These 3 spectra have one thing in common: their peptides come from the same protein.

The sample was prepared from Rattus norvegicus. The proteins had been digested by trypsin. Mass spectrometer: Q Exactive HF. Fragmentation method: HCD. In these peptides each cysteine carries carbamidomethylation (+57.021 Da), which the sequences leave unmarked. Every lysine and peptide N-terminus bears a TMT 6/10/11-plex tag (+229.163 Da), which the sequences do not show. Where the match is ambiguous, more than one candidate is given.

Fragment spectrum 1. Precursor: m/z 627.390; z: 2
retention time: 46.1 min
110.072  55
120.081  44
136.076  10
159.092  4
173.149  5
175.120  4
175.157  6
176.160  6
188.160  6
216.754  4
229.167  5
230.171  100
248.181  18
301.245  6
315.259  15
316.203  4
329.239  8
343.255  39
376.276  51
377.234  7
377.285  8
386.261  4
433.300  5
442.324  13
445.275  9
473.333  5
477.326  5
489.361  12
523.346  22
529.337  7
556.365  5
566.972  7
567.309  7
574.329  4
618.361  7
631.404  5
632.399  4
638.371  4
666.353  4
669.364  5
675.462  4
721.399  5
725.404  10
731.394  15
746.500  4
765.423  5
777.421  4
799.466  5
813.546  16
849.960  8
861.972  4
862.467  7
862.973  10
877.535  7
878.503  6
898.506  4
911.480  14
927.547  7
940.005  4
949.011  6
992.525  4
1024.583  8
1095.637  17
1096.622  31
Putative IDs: {"FMASVLK": "secure, 99%"}
Ions assigned: imm. F (120.081) | intact tag (230.171) | y1 (376.276) | y2 (489.361) | b4 (666.353) | y4 (675.462) | y5 (746.500) | b5 (765.423) | y6 (877.535) | b6 (878.503)

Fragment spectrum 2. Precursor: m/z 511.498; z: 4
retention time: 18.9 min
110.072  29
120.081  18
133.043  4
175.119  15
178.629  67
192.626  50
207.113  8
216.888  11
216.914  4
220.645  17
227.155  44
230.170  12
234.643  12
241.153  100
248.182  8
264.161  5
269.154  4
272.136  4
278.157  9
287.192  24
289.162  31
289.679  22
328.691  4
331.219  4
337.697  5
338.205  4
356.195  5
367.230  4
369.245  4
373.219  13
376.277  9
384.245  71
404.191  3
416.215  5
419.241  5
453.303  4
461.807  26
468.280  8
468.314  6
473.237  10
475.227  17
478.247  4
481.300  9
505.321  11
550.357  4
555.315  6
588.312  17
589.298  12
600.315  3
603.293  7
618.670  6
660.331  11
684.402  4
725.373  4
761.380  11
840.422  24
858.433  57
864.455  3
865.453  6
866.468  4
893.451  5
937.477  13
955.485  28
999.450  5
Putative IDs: {"THSFENVNCHLADNR": "secure, 99%"}
Ions assigned: imm. H (110.072) | imm. F (120.081) | imm. C(cam) (133.043) | y1 (175.119) | intact tag (230.170) | b2++ (234.643) | b3-H2O++ (269.154) | y2-NH3 (272.136) | b3++ (278.157) | y2 (289.162) | b1 (331.219) | y3 (404.191) | b5++ (416.215) | b2 (468.280) | b6++ (473.237) | y4 (475.227) | b3 (555.315) | y5 (588.312) | y6 (725.373) | y8 (999.450)
Likely also present: GPPPPPTASEPTR (3+), giving y3 (373.219) | b2 (384.245) | b3 (481.300) | y5 (589.298) | y6 (660.331) | y7 (761.380) | y8 (858.433) | y9 (955.485)

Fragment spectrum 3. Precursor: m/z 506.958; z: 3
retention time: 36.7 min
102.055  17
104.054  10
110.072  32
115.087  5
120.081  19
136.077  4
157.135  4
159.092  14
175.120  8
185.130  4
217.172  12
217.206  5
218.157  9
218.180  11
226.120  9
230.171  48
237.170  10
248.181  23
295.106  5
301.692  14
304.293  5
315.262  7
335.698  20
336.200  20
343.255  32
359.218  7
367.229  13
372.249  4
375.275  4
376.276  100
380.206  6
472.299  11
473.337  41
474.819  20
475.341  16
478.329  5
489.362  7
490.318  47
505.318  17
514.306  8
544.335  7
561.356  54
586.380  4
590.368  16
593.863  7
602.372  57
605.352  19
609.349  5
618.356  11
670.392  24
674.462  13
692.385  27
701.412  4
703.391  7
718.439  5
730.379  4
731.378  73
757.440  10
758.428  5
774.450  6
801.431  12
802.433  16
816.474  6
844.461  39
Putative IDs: {"LFDSPQEPK": "secure, 99%"}
Ions assigned: imm. E (102.055) | imm. F (120.081) | intact tag (230.171) | y2++ (237.170) | y3++ (301.692) | a1 (315.262) | b1 (343.255) | y1 (376.276) | y2 (473.337) | b2 (490.318) | y3 (602.372) | b3 (605.352) | b4 (692.385)

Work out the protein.
DENN domain containing 4C (Dennd4c, A0ABK0L1E9).